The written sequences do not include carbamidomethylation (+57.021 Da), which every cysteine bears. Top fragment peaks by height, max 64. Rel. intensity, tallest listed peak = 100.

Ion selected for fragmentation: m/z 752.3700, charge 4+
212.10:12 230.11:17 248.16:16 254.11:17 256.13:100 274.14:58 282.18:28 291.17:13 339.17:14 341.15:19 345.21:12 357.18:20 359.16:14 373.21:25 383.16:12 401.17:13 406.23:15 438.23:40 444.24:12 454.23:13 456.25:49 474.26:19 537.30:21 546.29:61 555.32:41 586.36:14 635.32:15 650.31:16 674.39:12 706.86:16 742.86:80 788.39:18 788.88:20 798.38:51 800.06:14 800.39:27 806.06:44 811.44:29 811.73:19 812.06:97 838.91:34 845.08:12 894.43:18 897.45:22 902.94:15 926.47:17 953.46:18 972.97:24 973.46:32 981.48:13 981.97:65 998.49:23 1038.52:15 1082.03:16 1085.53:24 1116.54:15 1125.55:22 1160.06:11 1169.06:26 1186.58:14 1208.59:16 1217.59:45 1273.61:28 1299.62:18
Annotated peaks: y2 248.16, y5 546.29, y6 674.39, y7 811.44, y7^2 406.23, y8 926.47, y11 1299.62, y11^2 650.31, y12^2 706.86, y13^2 788.39, y14^2 838.91, y15^2 902.94, y16^2 953.46, y17^2 981.97, y18^2 1038.52, y19^2 1082.03, y20^2 1125.55, y21^2 1169.06, y22^2 1217.59, y22^3 812.06, y23^3 845.08, b3 274.14, b4 373.21, b5 474.26, y15-NH3^2 894.43, y17-H2O^2 972.97, y17-NH3^2 973.46, y20-H2O^2 1116.54, y21-H2O^2 1160.06, y22-H2O^2 1208.59, b3-H2O 256.13, b5-H2O 456.25, b6-H2O 555.32, a4 345.21, internal TQ-H2O 212.10, internal TQ 230.11, internal PSSS 359.16, y13^2+i 788.88
Peptide call: SSVVTVPSSSLGTQTYICNVN(deam)HKPSNTK, probability 0.85
Mods: deamidation on N21; Elemental formula: C127H208N36O46S; Calculated monoisotopic mass: 3005.4764 Da; Bond coverage: 20 of 27; Stretches of unproven order: S1-V3, C18-V20, P24-N26, T27-K28

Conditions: Species: Homo sapiens. Conditions of this sample: material: serum antibodies; extract: desmoglein affinity-purified (bound) fraction; method: LC-MS/MS, Q Exactive Plus. Note that fragmentation was by HCD.